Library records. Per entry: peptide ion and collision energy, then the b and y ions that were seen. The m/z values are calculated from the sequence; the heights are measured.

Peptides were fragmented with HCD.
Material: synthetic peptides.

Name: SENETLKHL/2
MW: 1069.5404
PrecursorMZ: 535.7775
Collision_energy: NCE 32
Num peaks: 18
132.102 8 y1
217.082 87 b2
269.161 100 y2
331.125 16 b3
370.719 4 y6^2+
397.256 30 y3
427.740 48 y7^2+
460.167 9 b4
470.230 11 b8^2+
492.261 12 y8^2+
510.340 17 y4
561.215 4 b5
611.388 47 y5
674.299 4 b6
740.430 27 y6
854.473 72 y7
939.453 2 b8
983.516 3 y8

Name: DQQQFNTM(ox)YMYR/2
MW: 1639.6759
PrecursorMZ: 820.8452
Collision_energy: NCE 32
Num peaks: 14
175.119 34 y1
244.093 100 b2
338.182 42 y2
372.151 44 b3
469.223 38 y3
500.210 21 b4
632.286 54 y4
647.278 8 b5
779.321 21 y5
880.369 35 y6
994.412 63 y7
1141.480 63 y8
1269.539 35 y9
1397.598 9 y10

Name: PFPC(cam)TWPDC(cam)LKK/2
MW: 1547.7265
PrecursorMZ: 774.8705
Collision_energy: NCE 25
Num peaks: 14
147.113 1 y1
245.128 12 b2
275.208 1 y2
548.323 3 y4
604.284 1 y9^2+
652.810 100 y10^2+
726.344 9 y11^2+
760.402 10 y6
789.339 2 b6
946.482 4 y7
1047.529 4 y8
1207.560 2 y9
1274.533 1 b10
1304.613 19 y10

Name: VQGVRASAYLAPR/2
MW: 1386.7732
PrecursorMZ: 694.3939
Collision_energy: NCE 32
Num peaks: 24
175.119 24 y1
228.134 31 b2
272.172 32 y2
285.156 22 b3
343.209 14 y3
384.224 3 b4
456.293 9 y4
466.751 9 b9^2+
502.785 6 y9^2+
523.293 7 b10^2+
540.325 13 b5
552.320 7 y10^2+
580.830 16 y11^2+
611.362 2 b6
619.356 10 y5
644.860 11 y12^2+
690.393 12 y6
769.432 15 b8
777.425 30 y7
848.462 42 y8
932.495 38 b9
1045.579 36 b10
1116.616 100 b11
1213.669 10 b12

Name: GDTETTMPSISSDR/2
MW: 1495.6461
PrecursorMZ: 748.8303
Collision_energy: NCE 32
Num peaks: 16
173.056 1 b2
175.119 10 y1
274.103 7 b3
377.178 2 y3
381.193 2 y7^2+
403.146 3 b4
464.210 8 y4
504.194 2 b5
577.294 1 y5
664.326 4 y6
736.282 2 b7
761.379 100 y7
892.419 25 y8
993.467 25 y9
1094.515 23 y10
1223.557 3 y11

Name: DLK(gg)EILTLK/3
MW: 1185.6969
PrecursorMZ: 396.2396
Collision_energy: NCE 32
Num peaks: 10
147.113 100 y1
229.118 32 b2
260.197 51 y2
361.245 72 y3
471.256 25 b3
474.329 85 y4
587.413 35 y5
600.299 24 b4
713.383 12 b5
716.455 33 y6

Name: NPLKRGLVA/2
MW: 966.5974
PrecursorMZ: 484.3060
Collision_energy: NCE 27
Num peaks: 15
189.123 19 y2
212.103 11 b2
325.187 18 b3
359.229 2 y4
378.758 17 y7^2+
390.248 13 b7^2+
427.285 100 y8^2+
439.782 53 b8^2+
453.282 4 b4
515.330 13 y5
609.383 3 b5
643.425 40 y6
756.509 23 y7
779.489 9 b7
853.562 6 y8

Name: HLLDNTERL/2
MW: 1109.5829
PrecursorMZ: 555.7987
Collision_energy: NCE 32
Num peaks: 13
132.102 5 y1
251.150 55 b2
288.203 4 y2
364.234 3 b3
417.246 2 y3
479.261 5 b4
490.251 4 b8^2+
518.293 2 y4
593.304 1 b5
632.336 23 y5
747.363 35 y6
860.447 100 y7
973.531 43 y8

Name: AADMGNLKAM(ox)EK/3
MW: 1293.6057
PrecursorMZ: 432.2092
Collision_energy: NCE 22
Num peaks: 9
143.081 15 b2
258.108 3 b3
453.739 9 y8^2+
494.228 2 y4
519.260 17 y9^2+
576.773 100 y10^2+
612.292 30 y11^2+
622.323 2 y5
906.471 1 y8